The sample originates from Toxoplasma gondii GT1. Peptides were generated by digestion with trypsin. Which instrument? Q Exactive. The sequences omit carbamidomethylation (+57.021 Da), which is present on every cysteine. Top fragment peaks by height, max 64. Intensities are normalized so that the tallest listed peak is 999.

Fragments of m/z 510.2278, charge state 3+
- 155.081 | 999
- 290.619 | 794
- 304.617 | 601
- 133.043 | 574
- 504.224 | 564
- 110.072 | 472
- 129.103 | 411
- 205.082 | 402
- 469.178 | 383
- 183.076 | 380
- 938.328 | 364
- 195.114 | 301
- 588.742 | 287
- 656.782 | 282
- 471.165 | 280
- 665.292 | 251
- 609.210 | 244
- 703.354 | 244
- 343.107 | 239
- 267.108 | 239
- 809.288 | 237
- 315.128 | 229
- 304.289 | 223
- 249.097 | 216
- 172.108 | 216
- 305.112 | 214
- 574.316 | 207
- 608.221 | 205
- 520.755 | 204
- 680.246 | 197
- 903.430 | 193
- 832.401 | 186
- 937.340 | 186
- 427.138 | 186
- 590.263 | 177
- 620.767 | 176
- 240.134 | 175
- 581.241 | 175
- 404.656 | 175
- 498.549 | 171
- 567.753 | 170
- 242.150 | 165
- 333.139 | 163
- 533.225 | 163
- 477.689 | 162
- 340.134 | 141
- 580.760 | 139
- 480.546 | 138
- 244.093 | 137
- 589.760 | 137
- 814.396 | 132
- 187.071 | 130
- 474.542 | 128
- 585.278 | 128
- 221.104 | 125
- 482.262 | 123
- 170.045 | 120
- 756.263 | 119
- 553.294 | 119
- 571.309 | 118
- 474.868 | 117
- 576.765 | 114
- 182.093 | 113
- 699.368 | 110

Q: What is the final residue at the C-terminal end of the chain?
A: Alanine [A].

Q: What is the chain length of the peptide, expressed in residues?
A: Residue count: 13.

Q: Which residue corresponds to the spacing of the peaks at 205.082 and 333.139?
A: A gap of 128.057 fits glutamine (Q), residue mass 128.059.

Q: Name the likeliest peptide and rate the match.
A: QACEHAEEKLQDA, very strong

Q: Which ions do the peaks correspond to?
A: 110.072 immonium H, 133.043 immonium C(cam), 172.108 a2, 182.093 b2-H2O, 183.076 b2-NH3, 187.071 y2-H2O, 205.082 y2, 242.150 int LQ, 244.093 int QD, 249.097 int EH-H2O, 267.108 int EH, 304.617 b5-H2O(2+), 305.112 b5-NH3(2+), 315.128 y3-H2O, 333.139 y3, 340.134 b6-H2O(2+), 343.107 b3-NH3, 404.656 b7-H2O(2+), 427.138 int CEH, 469.178 b8-H2O(2+), 471.165 b4-H2O, 504.224 precursor-H2O(3+), 520.755 y9(2+), 533.225 b9-H2O(2+), 574.316 y5, 576.765 y10-NH3(2+), 585.278 y10(2+), 589.760 b10-H2O(2+), 590.263 b10-NH3(2+), 608.221 b5-H2O, 609.210 b5-NH3, 656.782 y11-NH3(2+), 665.292 y11(2+), 680.246 b6-NH3, 703.354 y6, 809.288 b7-NH3, 814.396 y7-H2O, 832.401 y7, 903.430 y8, 937.340 b8-H2O, 938.328 b8-NH3

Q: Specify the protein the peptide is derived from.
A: Microneme protein MIC11 (TGGT1_204530, A0A125YJF7), residues 192 to 204.

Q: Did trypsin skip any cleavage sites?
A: Missed cleavage count: 1; located after K9.

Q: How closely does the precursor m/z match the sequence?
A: Against the calculated m/z of 510.2281, the error is -0.5 ppm.

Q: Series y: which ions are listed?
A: y2, y3, y5, y6, y7, y8, y9, y10 and y11.